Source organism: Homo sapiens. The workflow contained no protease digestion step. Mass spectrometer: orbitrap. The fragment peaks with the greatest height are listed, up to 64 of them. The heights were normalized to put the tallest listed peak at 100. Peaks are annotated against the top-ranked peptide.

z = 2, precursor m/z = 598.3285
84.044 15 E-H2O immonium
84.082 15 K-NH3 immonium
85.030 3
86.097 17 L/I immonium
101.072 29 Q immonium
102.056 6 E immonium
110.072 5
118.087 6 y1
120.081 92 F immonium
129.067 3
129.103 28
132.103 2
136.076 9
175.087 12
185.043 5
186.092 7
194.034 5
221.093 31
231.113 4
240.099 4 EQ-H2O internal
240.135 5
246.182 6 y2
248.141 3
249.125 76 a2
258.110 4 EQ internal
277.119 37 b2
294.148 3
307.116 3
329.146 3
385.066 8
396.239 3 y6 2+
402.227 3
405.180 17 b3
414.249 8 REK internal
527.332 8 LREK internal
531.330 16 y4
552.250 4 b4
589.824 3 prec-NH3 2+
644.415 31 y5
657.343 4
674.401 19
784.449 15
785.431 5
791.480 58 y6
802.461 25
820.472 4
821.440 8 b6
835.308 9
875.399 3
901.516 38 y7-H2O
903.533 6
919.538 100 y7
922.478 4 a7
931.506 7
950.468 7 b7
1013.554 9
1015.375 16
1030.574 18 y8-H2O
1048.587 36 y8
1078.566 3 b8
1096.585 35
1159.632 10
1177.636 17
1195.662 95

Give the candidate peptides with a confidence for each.
FEQFLREKV (confident)

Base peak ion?
The identity of the m/z 919.538 peak is y7: the last 7 residues (QFLREKV), charge 1+.

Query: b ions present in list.
b2, b3, b4, b6, b7 and b8.

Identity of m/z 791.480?
You are looking at y6 at m/z 791.480, which corresponds to the last 6 residues (FLREKV), charge 1+.